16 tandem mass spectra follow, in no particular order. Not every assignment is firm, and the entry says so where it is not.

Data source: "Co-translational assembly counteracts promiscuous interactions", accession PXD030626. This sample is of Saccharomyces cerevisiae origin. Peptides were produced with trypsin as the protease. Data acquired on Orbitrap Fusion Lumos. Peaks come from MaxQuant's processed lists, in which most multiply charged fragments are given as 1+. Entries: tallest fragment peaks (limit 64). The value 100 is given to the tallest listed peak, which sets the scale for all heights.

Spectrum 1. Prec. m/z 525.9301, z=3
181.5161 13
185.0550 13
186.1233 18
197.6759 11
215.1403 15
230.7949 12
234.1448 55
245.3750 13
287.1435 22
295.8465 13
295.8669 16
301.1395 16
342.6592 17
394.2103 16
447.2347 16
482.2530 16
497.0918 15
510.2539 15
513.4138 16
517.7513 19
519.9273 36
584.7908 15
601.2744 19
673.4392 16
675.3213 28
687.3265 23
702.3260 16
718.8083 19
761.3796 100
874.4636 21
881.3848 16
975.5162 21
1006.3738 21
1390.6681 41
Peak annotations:
m/z 186.12: b2
m/z 215.14: int TL
m/z 234.14: y2
m/z 301.14: b5++
m/z 342.66: b6-H2O++
m/z 519.93: p-H2O+++
m/z 601.27: b5
m/z 687.33: y12-NH3++
m/z 702.33: b6
m/z 761.38: y7
m/z 874.46: y8
m/z 975.52: y9
m/z 1390.67: y12
Possible peptides:
1. GKDYHTLANNVESK (85%)
Chemical formula: C67H106N20O24 | Protein: Small ribosomal subunit protein uS13A (RPS18A, P0CX55) | Species: Saccharomyces cerevisiae | Peptide ends: one end was not made by the enzyme | Residues the ladder does not order: G1-K2, D3-H5, A8-E12, S13-K14

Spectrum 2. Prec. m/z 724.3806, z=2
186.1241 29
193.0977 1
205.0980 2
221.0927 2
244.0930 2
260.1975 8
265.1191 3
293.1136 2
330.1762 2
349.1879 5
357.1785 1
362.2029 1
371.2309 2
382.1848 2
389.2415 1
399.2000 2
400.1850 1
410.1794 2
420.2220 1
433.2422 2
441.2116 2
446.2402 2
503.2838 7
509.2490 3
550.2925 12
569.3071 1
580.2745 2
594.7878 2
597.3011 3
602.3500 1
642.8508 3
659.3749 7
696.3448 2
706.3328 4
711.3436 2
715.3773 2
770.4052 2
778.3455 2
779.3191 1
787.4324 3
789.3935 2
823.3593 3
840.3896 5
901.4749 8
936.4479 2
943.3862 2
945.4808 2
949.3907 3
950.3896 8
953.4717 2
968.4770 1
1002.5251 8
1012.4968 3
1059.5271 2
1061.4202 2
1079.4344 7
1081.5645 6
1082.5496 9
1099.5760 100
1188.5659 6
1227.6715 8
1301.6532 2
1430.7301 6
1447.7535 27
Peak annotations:
m/z 186.12: int GK
m/z 193.10: a2
m/z 221.09: b2
m/z 244.09: int NE
m/z 260.20: y2
m/z 349.19: b3
m/z 357.18: int NEL
m/z 371.23: y3-H2O
m/z 389.24: y3
m/z 399.20: int NQGV
m/z 400.19: int GVNE
m/z 441.21: int PTNQ
m/z 446.24: b4
m/z 503.28: y4
m/z 550.29: y10++
m/z 594.79: b11++
m/z 597.30: int PTNQGV
m/z 602.35: y5
m/z 642.85: y12++
m/z 659.37: y6
m/z 715.38: p-H2O++
m/z 770.41: y7-NH3
m/z 787.43: y7
m/z 789.39: b7
m/z 901.47: y8
m/z 945.48: b9
m/z 1002.53: y9
m/z 1059.53: b10
m/z 1081.56: y10-H2O
m/z 1082.55: y10-NH3
m/z 1099.58: y10
m/z 1188.57: b11
m/z 1227.67: y11
m/z 1301.65: b12
m/z 1447.75: p
Possible peptides:
1. YGKPTNQGVNELK (99%)
Chemical formula: C63H102N18O21 | Peptide ends: one end was not made by the enzyme | Residues the ladder does not order: none

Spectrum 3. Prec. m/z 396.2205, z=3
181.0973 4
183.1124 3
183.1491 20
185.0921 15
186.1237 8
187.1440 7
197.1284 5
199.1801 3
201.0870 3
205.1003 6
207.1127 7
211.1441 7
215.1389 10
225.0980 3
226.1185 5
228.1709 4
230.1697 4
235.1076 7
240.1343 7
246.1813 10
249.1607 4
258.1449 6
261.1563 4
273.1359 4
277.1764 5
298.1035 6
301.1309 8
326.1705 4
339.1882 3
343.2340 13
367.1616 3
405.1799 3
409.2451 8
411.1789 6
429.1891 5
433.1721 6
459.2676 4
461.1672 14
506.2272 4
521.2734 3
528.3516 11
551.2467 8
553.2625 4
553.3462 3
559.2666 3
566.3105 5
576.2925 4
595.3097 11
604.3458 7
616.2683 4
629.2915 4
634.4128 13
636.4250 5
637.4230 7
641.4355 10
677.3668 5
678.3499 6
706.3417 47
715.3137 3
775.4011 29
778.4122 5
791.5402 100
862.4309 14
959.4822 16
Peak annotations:
m/z 211.14: b2-NH3
m/z 228.17: b2
m/z 246.18: y2
m/z 409.25: y3
m/z 595.31: y5
m/z 678.35: y6
m/z 775.40: y7
m/z 778.41: b8
m/z 862.43: y8
m/z 959.48: y9
Possible peptides:
1. KVPSPT[Dehydrated]GEYVK (85%)
Chemical formula: C55H87N13O16 | Protein: DNA-directed RNA polymerase II subunit RPB1 (RPO21, P04050) | Species: Saccharomyces cerevisiae | Residues the ladder does not order: K1-V2, G7-E8, V10-K11

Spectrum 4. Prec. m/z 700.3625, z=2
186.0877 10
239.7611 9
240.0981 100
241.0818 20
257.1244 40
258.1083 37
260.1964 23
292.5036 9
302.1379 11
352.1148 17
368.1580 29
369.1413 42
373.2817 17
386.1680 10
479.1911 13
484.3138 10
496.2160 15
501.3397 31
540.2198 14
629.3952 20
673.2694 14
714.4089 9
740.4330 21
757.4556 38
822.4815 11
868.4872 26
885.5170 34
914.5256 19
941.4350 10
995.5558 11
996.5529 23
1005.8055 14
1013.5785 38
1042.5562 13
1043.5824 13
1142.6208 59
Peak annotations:
m/z 240.10: b2-H2O
m/z 241.08: b2-NH3
m/z 257.12: int QQ
m/z 258.11: b2
m/z 260.20: y2
m/z 368.16: int QEQ-H2O
m/z 369.14: b3-H2O
m/z 373.28: y3
m/z 386.17: int QEQ
m/z 484.31: y4-NH3
m/z 501.34: y4
m/z 629.40: y5
m/z 740.43: y6-NH3
m/z 757.46: y6
m/z 868.49: y7-NH3
m/z 885.52: y7
m/z 996.55: y8-NH3
m/z 1013.58: y8
m/z 1142.62: y9
Possible peptides:
1. EQEQQQQQIIK (99%)
Chemical formula: C58H98N18O22 | Protein: Small ribosomal subunit protein uS10 (RPS20, P38701) | Species: Saccharomyces cerevisiae | Peptide ends: one end was not made by the enzyme | Residues the ladder does not order: E1-Q2, I10-K11

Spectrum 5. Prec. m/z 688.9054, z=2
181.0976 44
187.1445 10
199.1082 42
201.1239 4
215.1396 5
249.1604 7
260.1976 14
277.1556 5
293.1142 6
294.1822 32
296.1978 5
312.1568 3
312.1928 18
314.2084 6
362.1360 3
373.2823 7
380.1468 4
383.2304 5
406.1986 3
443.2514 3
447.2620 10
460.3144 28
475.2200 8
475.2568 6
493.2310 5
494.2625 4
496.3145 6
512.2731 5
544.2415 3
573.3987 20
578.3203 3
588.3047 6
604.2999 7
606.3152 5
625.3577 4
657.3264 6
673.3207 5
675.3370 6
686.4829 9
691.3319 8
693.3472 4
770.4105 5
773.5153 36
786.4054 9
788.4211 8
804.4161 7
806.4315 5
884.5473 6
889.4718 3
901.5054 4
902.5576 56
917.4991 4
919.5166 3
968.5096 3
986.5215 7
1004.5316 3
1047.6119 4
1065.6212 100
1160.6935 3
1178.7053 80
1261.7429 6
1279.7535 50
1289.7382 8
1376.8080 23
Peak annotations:
m/z 181.10: b2-H2O
m/z 187.14: int TL-CO
m/z 199.11: b2
m/z 201.12: int SI
m/z 215.14: int TL
m/z 249.16: int LY-CO
m/z 260.20: y2
m/z 277.16: int LY
m/z 293.11: int YE
m/z 294.18: b3-H2O
m/z 296.20: int SII-H2O
m/z 312.19: b3
m/z 314.21: int SII
m/z 362.14: int YES-H2O
m/z 373.28: y3
m/z 380.15: int YES
m/z 406.20: int LYE
m/z 443.25: int ESII
m/z 447.26: a4
m/z 460.31: y4
m/z 475.26: b4
m/z 493.23: int LYES
m/z 573.40: y5
m/z 604.30: b5
m/z 673.32: b6-H2O
m/z 686.48: y6
m/z 691.33: b6
m/z 773.52: y7
m/z 786.41: b7-H2O
m/z 804.42: b7
m/z 884.55: y8-H2O
m/z 902.56: y8
m/z 917.50: b8
m/z 986.52: b9-H2O
m/z 1004.53: b9
m/z 1047.61: y9-H2O
m/z 1065.62: y9
m/z 1160.69: y10-H2O
m/z 1178.71: y10
m/z 1261.74: y11-H2O
m/z 1279.75: y11
m/z 1376.81: p
Possible peptides:
1. PTLYESIISLLK (99%)
Chemical formula: C65H109N13O19 | Protein: Coatomer subunit gamma (SEC21, P32074) | Species: Saccharomyces cerevisiae | Peptide ends: one end was not made by the enzyme | Residues the ladder does not order: L11-K12

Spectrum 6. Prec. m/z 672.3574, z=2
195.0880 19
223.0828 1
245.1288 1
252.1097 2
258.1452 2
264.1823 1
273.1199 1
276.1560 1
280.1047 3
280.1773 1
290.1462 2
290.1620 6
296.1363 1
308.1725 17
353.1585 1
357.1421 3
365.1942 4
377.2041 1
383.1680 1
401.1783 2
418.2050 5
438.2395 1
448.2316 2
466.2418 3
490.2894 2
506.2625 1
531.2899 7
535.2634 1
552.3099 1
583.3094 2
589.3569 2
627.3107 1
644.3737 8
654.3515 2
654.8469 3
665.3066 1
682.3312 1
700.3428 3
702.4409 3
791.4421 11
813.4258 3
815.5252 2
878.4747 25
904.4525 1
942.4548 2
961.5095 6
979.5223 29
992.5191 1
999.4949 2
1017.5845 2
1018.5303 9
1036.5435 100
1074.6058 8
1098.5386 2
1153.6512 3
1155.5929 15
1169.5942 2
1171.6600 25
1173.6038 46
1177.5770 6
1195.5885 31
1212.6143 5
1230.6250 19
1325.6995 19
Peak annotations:
m/z 195.09: int GH
m/z 252.11: int GHG
m/z 273.12: y2-NH3
m/z 280.18: a3
m/z 290.15: y2
m/z 290.16: b3-H2O
m/z 296.14: int HGT
m/z 308.17: b3
m/z 353.16: int GHGT
m/z 365.19: b4
m/z 383.17: int HGTS
m/z 401.18: y3-NH3
m/z 418.21: y3
m/z 448.23: b5-H2O
m/z 466.24: b5
m/z 531.29: y4
m/z 535.26: b6-H2O
m/z 644.37: y5
m/z 682.33: b7-H2O
m/z 700.34: b7
m/z 791.44: y6
m/z 813.43: b8
m/z 878.47: y7
m/z 961.51: y8-H2O
m/z 979.52: y8
m/z 1018.53: y9-H2O
m/z 1036.54: y9
m/z 1155.59: y10-H2O
m/z 1169.59: b11
m/z 1173.60: y10
m/z 1212.61: y11-H2O
m/z 1230.63: y11
Possible peptides:
1. IGHGTSFLLQDR (99%)
Chemical formula: C59H94N18O18 | Protein: DNA-directed RNA polymerase I subunit RPA135 (RPA135, P22138) | Species: Saccharomyces cerevisiae | Peptide ends: one end was not made by the enzyme | Residues the ladder does not order: none

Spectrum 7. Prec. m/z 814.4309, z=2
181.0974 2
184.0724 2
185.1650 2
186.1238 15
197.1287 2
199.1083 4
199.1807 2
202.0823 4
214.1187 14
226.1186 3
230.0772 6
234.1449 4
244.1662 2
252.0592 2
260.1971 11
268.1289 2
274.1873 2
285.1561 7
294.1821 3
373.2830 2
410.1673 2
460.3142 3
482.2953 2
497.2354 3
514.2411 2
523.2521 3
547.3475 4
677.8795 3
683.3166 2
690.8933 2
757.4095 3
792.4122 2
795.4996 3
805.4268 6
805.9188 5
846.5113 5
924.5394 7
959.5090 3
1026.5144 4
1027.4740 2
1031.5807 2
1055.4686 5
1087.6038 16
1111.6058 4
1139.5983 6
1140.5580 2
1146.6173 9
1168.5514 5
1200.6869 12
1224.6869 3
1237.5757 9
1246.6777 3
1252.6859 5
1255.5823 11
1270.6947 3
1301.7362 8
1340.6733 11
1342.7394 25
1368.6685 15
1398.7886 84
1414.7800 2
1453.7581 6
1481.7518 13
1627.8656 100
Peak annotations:
m/z 181.10: int PT-H2O
m/z 199.11: int PT
m/z 202.08: a2
m/z 230.08: b2
m/z 260.20: y2
m/z 373.28: y3
m/z 410.17: b4-H2O
m/z 460.31: y4
m/z 523.25: b5-H2O
m/z 690.89: y12-H2O++
m/z 757.41: y13++
m/z 805.43: p-H2O++
m/z 805.92: p-NH3++
m/z 924.54: y8
m/z 1027.47: a9
m/z 1055.47: b9
m/z 1087.60: y9
m/z 1140.56: a10
m/z 1168.55: b10
m/z 1200.69: y10
m/z 1237.58: b11-H2O
m/z 1255.58: b11
m/z 1301.74: y11
m/z 1340.67: a12
m/z 1368.67: b12
m/z 1398.79: y12
m/z 1453.76: a13
m/z 1481.75: b13
m/z 1627.87: p
Possible peptides:
1. NDPTLYESIISLLK + a sodium ion in place of a proton (+21.982 Da) (site open) (90%)
Protein: Coatomer subunit gamma (SEC21, P32074) | Species: Saccharomyces cerevisiae

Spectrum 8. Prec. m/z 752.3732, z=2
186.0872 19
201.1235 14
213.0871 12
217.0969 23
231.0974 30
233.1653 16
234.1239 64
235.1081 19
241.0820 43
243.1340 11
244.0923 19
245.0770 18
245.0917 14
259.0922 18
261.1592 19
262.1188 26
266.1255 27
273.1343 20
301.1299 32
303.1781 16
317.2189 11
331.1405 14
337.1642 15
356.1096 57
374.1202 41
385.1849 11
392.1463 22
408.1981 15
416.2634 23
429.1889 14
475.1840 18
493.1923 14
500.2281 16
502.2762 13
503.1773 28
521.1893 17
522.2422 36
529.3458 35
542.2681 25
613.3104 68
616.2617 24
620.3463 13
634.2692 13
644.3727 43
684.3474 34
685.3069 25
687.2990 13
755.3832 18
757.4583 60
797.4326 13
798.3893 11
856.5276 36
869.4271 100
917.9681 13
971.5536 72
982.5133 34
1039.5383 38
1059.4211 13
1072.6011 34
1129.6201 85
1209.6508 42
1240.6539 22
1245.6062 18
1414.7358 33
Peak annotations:
m/z 303.18: y3
m/z 416.26: y4
m/z 529.35: y5
m/z 644.37: y6
m/z 757.46: y7
m/z 856.53: y8
m/z 971.55: y9
m/z 1072.60: y10
m/z 1129.62: y11
m/z 1240.65: y12-NH3
Possible peptides:
1. MDQGTDVIDILAGR (90%)
Chemical formula: C62H106N18O23S | Protein: Vacuolar protein sorting-associated protein 1 (VPS1, P21576) | Species: Saccharomyces cerevisiae | Peptide ends: one end was not made by the enzyme | Residues the ladder does not order: M1-Q3, A12-R14

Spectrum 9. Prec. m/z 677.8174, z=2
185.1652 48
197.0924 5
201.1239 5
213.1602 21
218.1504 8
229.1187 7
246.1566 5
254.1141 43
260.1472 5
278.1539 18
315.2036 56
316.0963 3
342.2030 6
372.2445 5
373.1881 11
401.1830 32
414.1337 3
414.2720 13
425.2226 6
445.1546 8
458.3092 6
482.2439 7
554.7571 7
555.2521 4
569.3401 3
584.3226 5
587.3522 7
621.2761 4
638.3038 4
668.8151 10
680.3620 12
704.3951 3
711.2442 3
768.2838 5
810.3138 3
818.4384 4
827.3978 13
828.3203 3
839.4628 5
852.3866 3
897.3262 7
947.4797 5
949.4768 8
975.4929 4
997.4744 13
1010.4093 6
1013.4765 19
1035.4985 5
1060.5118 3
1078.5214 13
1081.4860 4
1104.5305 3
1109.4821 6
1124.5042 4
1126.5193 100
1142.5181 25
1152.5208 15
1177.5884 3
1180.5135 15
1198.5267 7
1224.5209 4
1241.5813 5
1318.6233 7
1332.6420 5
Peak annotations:
m/z 201.12: a2
m/z 229.12: b2
m/z 246.16: y2
m/z 342.20: int ELV
m/z 458.31: y4
m/z 554.76: y9-H2O++
m/z 555.25: y9-NH3++
m/z 569.34: y5-H2O
m/z 587.35: y5
m/z 621.28: y10++
m/z 668.82: p-H2O++
m/z 768.28: b6
m/z 897.33: b7
m/z 975.49: y8
m/z 1010.41: b8
m/z 1081.49: a9
m/z 1109.48: b9
m/z 1126.52: y9
m/z 1152.52: a10
m/z 1180.51: b10
m/z 1224.52: y10-NH3
Possible peptides:
1. LDEQMEELVAR, carrying a sodium ion in place of a proton (+21.982 Da) at an undetermined site (90%)
Protein: Acetyl-CoA carboxylase (ACC1, Q00955) | Species: Saccharomyces cerevisiae

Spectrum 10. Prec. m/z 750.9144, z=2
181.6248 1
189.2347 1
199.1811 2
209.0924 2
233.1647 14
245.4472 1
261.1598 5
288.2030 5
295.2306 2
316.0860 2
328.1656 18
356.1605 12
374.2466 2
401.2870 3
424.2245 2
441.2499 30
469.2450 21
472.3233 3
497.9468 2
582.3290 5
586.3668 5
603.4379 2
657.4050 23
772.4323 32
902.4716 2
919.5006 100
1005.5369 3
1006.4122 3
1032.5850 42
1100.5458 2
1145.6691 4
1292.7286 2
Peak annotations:
m/z 209.09: b2
m/z 233.16: int FL-CO
m/z 261.16: int FL
m/z 288.20: y2
m/z 328.17: a3
m/z 356.16: b3
m/z 374.25: int FLL
m/z 401.29: y3
m/z 441.25: a4
m/z 469.25: b4
m/z 472.32: y4
m/z 582.33: b5
m/z 586.37: y5
m/z 657.41: y6
m/z 772.43: y7
m/z 902.47: y8-NH3
m/z 919.50: y8
m/z 1032.59: y9
m/z 1100.55: b10
m/z 1145.67: y10
m/z 1292.73: y11
Possible peptides:
1. [Glu->pyro-Glu]-EPFLLFDANAILR (75%)

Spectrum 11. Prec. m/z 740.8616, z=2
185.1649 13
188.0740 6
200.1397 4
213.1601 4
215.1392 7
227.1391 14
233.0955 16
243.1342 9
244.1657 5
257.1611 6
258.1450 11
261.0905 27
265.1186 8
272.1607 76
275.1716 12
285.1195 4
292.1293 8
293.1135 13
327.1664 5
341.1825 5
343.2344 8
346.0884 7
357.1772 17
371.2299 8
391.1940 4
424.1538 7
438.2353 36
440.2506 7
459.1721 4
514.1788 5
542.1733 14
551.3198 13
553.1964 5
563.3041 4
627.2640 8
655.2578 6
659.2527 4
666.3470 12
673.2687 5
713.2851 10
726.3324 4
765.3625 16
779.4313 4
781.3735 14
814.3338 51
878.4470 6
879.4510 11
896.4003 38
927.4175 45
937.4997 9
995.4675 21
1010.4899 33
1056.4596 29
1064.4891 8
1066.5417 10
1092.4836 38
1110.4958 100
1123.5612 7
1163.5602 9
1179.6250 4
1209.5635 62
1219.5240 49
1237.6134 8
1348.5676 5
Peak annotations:
m/z 185.16: int LV-CO
m/z 213.16: int LV
m/z 244.17: a3
m/z 257.16: y2-H2O
m/z 258.15: y2-NH3
m/z 272.16: b3
m/z 275.17: y2
m/z 292.13: int YQ
m/z 343.23: a4
m/z 346.09: int DDD
m/z 371.23: b4
m/z 391.19: y6++
m/z 438.24: y3
m/z 459.17: int DDDI
m/z 551.32: y4
m/z 666.35: y5
m/z 781.37: y6
m/z 896.40: y7
m/z 995.47: y8
m/z 1092.48: y9-H2O
m/z 1110.50: y9
m/z 1209.56: y10
Possible peptides:
1. TGLVS[Formyl]VDDDIYQK (90%)
Chemical formula: C64H101N15O25 | Protein: Acetyl-CoA carboxylase (ACC1, Q00955) | Species: Saccharomyces cerevisiae | Residues the ladder does not order: T1-L3, Q12-K13

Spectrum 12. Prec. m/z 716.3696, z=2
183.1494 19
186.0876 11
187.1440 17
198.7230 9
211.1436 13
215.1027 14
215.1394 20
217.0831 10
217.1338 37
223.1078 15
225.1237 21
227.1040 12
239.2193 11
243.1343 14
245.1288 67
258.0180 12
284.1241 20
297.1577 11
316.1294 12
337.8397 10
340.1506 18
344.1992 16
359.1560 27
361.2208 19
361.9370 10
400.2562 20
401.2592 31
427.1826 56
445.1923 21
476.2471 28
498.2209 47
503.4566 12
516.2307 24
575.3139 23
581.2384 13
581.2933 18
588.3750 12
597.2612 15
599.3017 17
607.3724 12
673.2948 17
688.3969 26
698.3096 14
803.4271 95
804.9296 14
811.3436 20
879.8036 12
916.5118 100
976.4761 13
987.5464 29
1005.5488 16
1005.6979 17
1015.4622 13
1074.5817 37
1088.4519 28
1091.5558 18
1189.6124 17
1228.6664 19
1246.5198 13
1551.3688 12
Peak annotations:
m/z 215.10: int VD
m/z 215.14: a2
m/z 217.08: int TD
m/z 225.12: b2-H2O
m/z 243.13: b2
m/z 340.15: b3-H2O
m/z 361.22: y3
m/z 427.18: b4-H2O
m/z 445.19: b4
m/z 476.25: y4
m/z 498.22: b5-H2O
m/z 516.23: b5
m/z 575.31: y5
m/z 688.40: y6
m/z 803.43: y7
m/z 916.51: y8
m/z 987.55: y9
m/z 1074.58: y10
m/z 1189.61: y11
Possible peptides:
1. [Formyl]-LTDSAIDIVDSVR (90%)
Chemical formula: C60H102N16O24 | Protein: DNA-directed RNA polymerase I subunit RPA49 (RPA49, Q01080) | Species: Saccharomyces cerevisiae | Residues the ladder does not order: L1-T2, S11-R13

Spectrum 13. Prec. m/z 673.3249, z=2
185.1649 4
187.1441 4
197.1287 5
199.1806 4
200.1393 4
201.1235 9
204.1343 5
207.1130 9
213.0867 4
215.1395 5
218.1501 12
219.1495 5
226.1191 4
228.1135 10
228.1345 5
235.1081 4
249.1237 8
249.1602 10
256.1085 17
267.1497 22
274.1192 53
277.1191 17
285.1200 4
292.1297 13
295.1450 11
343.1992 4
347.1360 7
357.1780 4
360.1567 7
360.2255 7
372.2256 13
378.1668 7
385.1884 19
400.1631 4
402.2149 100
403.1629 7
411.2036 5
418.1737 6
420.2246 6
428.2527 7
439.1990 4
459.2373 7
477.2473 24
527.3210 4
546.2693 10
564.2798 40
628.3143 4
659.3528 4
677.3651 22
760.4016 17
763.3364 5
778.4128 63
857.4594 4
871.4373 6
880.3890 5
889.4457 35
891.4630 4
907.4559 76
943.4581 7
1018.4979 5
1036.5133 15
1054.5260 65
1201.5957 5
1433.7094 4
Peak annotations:
m/z 187.14: int TL-CO
m/z 197.13: int TL-H2O
m/z 200.14: y2-H2O
m/z 201.12: y2-NH3
m/z 207.11: int SF-CO
m/z 215.14: int TL
m/z 218.15: y2
m/z 235.11: int SF
m/z 249.12: int FE-CO
m/z 267.15: int FF-CO
m/z 274.12: b3-H2O
m/z 277.12: int FE
m/z 292.13: b3
m/z 295.15: int FF
m/z 347.14: int SGW[Oxidation]
m/z 360.16: int FET-H2O
m/z 378.17: int FET
m/z 402.21: y3-H2O
m/z 411.20: a4
m/z 418.17: int SGW[Oxidation]A
m/z 420.22: y3
m/z 439.20: b4
m/z 459.24: y4-H2O
m/z 477.25: y4
m/z 546.27: y5-H2O
m/z 564.28: y5
m/z 659.35: y6-H2O
m/z 677.37: y6
m/z 760.40: y7-H2O
m/z 778.41: y7
m/z 889.45: y8-H2O
m/z 907.46: y8
m/z 1036.51: y9-H2O
m/z 1054.53: y9
m/z 1201.60: y10
Possible peptides:
1. GSFFETLSGW[Oxidation]AK (90%)
Chemical formula: C63H88N14O19 | Protein: Acetyl-CoA carboxylase (ACC1, Q00955) | Species: Saccharomyces cerevisiae | Residues the ladder does not order: G1-S2, A11-K12

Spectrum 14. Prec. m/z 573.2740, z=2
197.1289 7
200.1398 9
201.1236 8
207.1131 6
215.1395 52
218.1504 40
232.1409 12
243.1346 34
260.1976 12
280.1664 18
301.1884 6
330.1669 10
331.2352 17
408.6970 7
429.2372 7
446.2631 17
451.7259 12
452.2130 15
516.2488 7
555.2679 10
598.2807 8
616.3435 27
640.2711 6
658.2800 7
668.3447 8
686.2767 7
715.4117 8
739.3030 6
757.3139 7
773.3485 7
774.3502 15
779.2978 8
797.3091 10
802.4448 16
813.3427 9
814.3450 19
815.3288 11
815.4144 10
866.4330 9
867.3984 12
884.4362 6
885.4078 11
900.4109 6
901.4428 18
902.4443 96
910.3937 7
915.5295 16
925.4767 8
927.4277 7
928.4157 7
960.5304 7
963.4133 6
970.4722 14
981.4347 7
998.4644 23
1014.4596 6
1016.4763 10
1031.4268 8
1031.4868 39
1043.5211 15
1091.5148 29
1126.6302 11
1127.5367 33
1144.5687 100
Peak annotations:
m/z 200.14: y2-H2O
m/z 201.12: y2-NH3
m/z 215.14: a2
m/z 218.15: y2
m/z 243.13: b2
m/z 330.17: b3
m/z 331.24: y3
m/z 408.70: y7++
m/z 452.21: y8++
m/z 598.28: y5
m/z 797.31: b7-H2O
m/z 885.41: y8-H2O
m/z 910.39: b8-H2O
m/z 981.43: b9-H2O
m/z 1014.46: y9-H2O
Possible peptides:
1. LESFAQDLAK plus an aluminium ion in place of three protons (+23.958 Da), site not determined (90%)
Protein: Acetyl-CoA carboxylase (ACC1, Q00955) | Species: Saccharomyces cerevisiae

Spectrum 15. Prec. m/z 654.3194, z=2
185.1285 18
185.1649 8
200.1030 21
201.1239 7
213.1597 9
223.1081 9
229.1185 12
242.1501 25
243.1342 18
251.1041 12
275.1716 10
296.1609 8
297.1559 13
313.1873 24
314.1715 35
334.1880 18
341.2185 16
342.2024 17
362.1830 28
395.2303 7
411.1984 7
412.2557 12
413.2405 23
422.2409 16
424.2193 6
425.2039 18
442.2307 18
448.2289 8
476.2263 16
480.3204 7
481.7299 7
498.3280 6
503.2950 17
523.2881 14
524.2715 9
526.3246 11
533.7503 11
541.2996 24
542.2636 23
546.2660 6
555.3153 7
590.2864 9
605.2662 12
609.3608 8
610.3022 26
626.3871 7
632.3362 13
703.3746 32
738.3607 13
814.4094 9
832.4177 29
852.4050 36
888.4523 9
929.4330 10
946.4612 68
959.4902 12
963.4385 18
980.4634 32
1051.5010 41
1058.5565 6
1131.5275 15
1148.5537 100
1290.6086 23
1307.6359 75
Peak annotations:
m/z 334.19: a3
m/z 362.18: b3
m/z 448.23: a4
m/z 476.23: b4
m/z 503.30: y4
m/z 533.75: y9-NH3++
m/z 542.26: y9++
m/z 590.29: y10-NH3++
m/z 605.27: b5
m/z 632.34: y5
m/z 703.37: y6
m/z 814.41: y7-H2O
m/z 832.42: y7
m/z 929.43: y8-NH3
m/z 946.46: y8
m/z 1307.64: p
Possible peptides:
1. [Glu->pyro-Glu]-EIHNEAESQLR (70%)

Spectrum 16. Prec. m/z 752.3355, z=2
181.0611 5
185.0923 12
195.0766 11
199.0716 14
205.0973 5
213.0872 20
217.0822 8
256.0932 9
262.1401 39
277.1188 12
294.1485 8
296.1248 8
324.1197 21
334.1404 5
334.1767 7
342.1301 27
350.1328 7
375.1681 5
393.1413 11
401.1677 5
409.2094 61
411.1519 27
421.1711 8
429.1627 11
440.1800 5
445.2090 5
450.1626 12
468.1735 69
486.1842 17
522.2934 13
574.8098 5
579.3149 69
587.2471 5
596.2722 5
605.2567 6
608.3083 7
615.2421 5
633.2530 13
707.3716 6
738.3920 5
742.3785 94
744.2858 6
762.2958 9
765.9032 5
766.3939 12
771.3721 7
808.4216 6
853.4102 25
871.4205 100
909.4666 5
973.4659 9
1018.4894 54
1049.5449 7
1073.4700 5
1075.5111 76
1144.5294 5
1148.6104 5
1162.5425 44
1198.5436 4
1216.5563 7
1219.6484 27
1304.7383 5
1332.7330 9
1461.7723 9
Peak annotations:
m/z 185.09: a2
m/z 195.08: b2-H2O
m/z 199.07: int ES-H2O
m/z 205.10: int GF
m/z 213.09: b2
m/z 217.08: int ES
m/z 262.14: y2
m/z 277.12: int FE
m/z 324.12: b3-H2O
m/z 334.14: int GFE
m/z 334.18: int YGL
m/z 342.13: b3
m/z 350.13: int EYG
m/z 401.17: a4
m/z 409.21: y3
m/z 411.15: b4-H2O
m/z 421.17: int ESGF
m/z 429.16: b4
m/z 440.18: int FEY
m/z 468.17: b5-H2O
m/z 486.18: b5
m/z 522.29: y4
m/z 579.31: y5
m/z 605.26: a6
m/z 615.24: b6-H2O
m/z 633.25: b6
m/z 742.38: y6
m/z 744.29: b7-H2O
m/z 762.30: b7
m/z 853.41: y7-H2O
m/z 871.42: y7
m/z 1018.49: y8
m/z 1075.51: y9
m/z 1144.53: y10-H2O
m/z 1162.54: y10
Possible peptides:
1. [Glu->pyro-Glu]-ETESGFEYGLFDK (75%)